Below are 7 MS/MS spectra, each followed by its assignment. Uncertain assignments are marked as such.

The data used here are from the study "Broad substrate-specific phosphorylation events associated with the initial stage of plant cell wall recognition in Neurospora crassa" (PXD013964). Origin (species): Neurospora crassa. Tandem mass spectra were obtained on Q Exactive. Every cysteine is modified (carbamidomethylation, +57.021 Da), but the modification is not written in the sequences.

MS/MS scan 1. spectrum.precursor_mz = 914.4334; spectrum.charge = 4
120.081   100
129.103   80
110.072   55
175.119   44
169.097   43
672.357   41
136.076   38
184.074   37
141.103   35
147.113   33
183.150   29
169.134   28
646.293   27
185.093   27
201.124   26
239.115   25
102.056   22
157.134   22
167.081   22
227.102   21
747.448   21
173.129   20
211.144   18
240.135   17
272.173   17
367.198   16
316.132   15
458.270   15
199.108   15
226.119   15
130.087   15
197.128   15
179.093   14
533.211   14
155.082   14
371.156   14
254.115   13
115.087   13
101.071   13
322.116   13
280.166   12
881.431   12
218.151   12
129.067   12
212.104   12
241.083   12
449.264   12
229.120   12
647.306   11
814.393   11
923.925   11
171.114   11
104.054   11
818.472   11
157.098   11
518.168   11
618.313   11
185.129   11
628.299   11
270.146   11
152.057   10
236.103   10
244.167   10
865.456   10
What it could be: not identified
Neutral mass: 3653.704 Da

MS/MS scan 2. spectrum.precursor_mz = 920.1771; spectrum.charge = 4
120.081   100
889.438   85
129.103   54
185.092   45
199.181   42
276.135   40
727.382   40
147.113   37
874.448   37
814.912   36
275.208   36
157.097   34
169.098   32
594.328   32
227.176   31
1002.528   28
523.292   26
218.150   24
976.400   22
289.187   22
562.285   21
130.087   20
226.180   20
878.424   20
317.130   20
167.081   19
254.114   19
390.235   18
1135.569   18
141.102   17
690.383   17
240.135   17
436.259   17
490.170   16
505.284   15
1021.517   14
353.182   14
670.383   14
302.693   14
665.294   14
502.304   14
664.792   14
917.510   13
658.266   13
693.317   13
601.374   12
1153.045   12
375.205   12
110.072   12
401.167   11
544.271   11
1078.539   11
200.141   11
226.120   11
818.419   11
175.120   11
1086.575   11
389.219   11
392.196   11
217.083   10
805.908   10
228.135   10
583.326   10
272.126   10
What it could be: unassigned
Neutral mass: 3676.679 Da

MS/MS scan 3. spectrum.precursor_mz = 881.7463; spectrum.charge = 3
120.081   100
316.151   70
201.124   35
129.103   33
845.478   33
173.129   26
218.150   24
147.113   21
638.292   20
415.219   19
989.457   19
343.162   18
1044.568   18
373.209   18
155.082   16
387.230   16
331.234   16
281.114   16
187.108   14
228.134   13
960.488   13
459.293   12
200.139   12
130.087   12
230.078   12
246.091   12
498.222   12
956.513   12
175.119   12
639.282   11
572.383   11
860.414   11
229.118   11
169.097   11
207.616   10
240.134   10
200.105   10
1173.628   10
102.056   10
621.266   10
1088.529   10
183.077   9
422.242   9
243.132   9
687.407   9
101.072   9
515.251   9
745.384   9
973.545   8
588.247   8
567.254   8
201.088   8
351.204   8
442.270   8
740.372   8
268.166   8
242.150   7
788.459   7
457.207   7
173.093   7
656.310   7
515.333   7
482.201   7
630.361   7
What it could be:
1. ASSS(+79.97)ANGVM(+15.99)NINDLEAQGTDLQIAK (confidence 0.35)
2. AS(+79.97)SSANGVM(+15.99)NINDLEAQGTDLQIAK (confidence 0.25)
3. ASS(+79.97)SANGVM(+15.99)NINDLEAQGTDLQIAK (confidence 0.25)
The site of the modification is ambiguous.
Neutral mass: 2642.217 Da
Matched peaks (top candidate): [(201.124, "y2-NH3"), (129.103, "y1-H2O"), (845.478, "y8"), (218.150, "y2"), (147.113, "y1"), (343.162, "int IND"), (1044.568, "y10"), (331.234, "y3"), (459.293, "y4"), (200.139, "y2-H2O"), (130.087, "y1-NH3"), (956.513, "y9-NH3"), (572.383, "y5"), (860.414, "parent-CH4SO^3"), (1173.628, "y11"), (102.056, "imm(E)"), (687.407, "y6"), (101.072, "imm(Q)"), (973.545, "y9"), (442.270, "y4-NH3"), (788.459, "y7"), (457.207, "int NIND"), (656.310, "b8-H3PO4")]

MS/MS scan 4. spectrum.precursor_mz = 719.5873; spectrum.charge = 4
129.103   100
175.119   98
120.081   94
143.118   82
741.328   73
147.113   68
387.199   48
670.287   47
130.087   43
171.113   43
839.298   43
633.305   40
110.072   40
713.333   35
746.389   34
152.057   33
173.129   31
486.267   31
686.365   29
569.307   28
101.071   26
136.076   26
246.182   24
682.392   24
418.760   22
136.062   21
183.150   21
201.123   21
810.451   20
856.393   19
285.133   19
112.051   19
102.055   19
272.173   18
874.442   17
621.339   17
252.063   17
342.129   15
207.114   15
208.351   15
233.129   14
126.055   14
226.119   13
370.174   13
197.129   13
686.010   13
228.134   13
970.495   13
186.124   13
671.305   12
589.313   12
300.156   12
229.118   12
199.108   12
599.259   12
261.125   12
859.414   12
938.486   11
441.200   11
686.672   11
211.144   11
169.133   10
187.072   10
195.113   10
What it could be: no peptide assigned
Neutral mass: 2874.320 Da

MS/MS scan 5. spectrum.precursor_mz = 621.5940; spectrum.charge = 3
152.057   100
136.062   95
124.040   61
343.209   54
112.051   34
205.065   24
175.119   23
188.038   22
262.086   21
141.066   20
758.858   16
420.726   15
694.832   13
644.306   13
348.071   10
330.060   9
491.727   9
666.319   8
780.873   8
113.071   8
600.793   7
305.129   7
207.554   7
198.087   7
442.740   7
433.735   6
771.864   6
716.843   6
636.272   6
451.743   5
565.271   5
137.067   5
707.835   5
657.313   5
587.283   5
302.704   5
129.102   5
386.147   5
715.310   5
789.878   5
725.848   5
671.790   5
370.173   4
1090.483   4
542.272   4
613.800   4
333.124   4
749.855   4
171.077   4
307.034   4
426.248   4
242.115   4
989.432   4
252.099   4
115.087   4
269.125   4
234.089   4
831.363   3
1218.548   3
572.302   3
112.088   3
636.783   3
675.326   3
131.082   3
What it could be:
1. GM(+15.99)GATSASSDGSGRTT(+79.97)PAR (confidence 0.80)
2. GM(+15.99)GATSASSDGS(+79.97)GRTTPAR (confidence 0.10)
3. GM(+15.99)GATSASSDGSGRT(+79.97)TPAR (confidence 0.05)
The site of the modification is ambiguous.
Neutral mass: 1861.760 Da
Matched peaks (top candidate): [(343.209, "y3"), (205.065, "b2"), (175.119, "y1"), (262.086, "b3"), (141.066, "b2-CH4SO"), (491.727, "y9^2"), (666.319, "y14-H3PO4^2"), (780.873, "y17-H3PO4^2"), (305.129, "a4"), (198.087, "b3-CH4SO"), (442.740, "y9-H3PO4^2"), (716.843, "y15-H3PO4^2"), (636.272, "y12^2"), (587.283, "y12-H3PO4^2"), (715.310, "y14^2"), (671.790, "y13^2"), (370.173, "b5-CH4SO"), (333.124, "b4"), (426.248, "y4-H3PO4"), (269.125, "b4-CH4SO"), (234.089, "a3"), (112.088, "imm(R-NH3)"), (636.783, "y12^2 isotope")]

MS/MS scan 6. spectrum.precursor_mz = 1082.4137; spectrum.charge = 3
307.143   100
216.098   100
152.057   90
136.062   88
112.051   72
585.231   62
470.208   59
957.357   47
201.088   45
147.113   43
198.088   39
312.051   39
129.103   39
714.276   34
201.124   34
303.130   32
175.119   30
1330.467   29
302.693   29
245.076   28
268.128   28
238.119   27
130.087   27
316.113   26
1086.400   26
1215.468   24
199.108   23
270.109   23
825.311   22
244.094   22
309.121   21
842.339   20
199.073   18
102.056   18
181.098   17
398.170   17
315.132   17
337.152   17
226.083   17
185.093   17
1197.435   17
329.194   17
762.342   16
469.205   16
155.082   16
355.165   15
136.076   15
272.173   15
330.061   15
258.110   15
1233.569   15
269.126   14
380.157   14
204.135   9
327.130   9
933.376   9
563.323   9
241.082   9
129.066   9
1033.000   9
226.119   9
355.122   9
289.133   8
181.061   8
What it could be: unknown
Neutral mass: 3244.219 Da

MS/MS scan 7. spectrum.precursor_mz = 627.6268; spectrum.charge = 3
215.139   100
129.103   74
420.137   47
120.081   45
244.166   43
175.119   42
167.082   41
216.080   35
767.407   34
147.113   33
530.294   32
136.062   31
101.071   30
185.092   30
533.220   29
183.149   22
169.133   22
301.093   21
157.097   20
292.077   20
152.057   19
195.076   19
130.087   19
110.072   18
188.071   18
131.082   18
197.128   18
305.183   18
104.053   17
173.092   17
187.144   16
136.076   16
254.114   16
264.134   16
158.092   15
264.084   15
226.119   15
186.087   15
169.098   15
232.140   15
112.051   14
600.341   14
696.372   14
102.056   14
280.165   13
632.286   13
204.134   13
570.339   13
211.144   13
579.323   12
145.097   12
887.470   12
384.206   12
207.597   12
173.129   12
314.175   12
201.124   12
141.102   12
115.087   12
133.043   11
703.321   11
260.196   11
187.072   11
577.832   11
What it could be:
1. CMQLVSPSLAS(+79.97)PPQTGK (confidence 0.98)
PTMs: phosphorylation on S11 | Molecular formula: C76H130N21O28PS2 | Share of listed intensity explained: 32% | Neutral mass: 1879.859 Da | Order not shown by the fragments: C1-M2, S6-S11, P13-Q14
Matched peaks: [(129.103, "y1-H2O"), (420.137, "b3"), (767.407, "y8-H3PO4"), (147.113, "y1"), (530.294, "y5"), (101.071, "imm(Q)"), (533.220, "b4"), (292.077, "b2"), (130.087, "y1-NH3"), (305.183, "y3"), (104.053, "imm(M)"), (264.084, "a2"), (696.372, "y7-H3PO4"), (632.286, "b5"), (204.134, "y2"), (384.206, "y8-H3PO4^2"), (314.175, "y6^2"), (133.043, "a1")]